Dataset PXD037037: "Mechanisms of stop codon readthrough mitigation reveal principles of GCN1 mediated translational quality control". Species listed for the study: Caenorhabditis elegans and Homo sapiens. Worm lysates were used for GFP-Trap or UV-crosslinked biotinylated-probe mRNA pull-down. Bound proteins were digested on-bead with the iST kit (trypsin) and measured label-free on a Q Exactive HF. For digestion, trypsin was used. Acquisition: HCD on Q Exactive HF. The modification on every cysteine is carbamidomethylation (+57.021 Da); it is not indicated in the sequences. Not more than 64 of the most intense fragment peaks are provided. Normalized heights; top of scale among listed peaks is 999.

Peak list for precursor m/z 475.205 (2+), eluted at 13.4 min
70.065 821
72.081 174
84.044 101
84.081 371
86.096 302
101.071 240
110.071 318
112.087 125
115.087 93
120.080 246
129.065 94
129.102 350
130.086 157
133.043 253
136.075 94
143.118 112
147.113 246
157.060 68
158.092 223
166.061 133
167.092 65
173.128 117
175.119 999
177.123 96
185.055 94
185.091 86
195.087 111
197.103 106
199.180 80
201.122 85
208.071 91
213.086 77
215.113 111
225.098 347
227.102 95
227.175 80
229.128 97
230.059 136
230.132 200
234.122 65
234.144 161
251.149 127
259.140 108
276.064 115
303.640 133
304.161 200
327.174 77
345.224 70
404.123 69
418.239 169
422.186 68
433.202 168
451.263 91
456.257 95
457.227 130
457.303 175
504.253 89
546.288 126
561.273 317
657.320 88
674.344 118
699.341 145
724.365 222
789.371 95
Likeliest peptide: CDQLEER - 99%
Modified residues: only the fixed ones | Explained intensity: 30% | Bond coverage: 6 of 6 | Source protein: LINE-1 retrotransposable element ORF1 protein (L1RE1, Q9UN81) | Protein positions: 111-117 | Species: Homo sapiens
Identified fragments:
70.065 821 none
72.081 174 none
84.044 101 imm E-H2O
84.081 371 none
86.096 302 imm L/I
101.071 240 imm Q
110.071 318 none
112.087 125 imm R-NH3
115.087 93 none
120.080 246 none
129.065 94 none
129.102 350 none
130.086 157 none
133.043 253 a1
136.075 94 none
143.118 112 none
147.113 246 none
157.060 68 none
158.092 223 y1-NH3
166.061 133 none
167.092 65 none
173.128 117 none
175.119 999 y1
177.123 96 none
185.055 94 none
185.091 86 none
195.087 111 none
197.103 106 none
199.180 80 none
201.122 85 none
208.071 91 none
213.086 77 none
215.113 111 none
225.098 347 none
227.102 95 none
227.175 80 none
229.128 97 none
230.059 136 none
230.132 200 none
234.122 65 none
234.144 161 none
251.149 127 none
259.140 108 none
276.064 115 b2
303.640 133 none
304.161 200 y2
327.174 77 none
345.224 70 none
404.123 69 b3
418.239 169 none
422.186 68 none
433.202 168 y3
451.263 91 none
456.257 95 none
457.227 130 none
457.303 175 none
504.253 89 none
546.288 126 y4
561.273 317 none
657.320 88 y5-NH3
674.344 118 y5
699.341 145 none
724.365 222 none
789.371 95 y6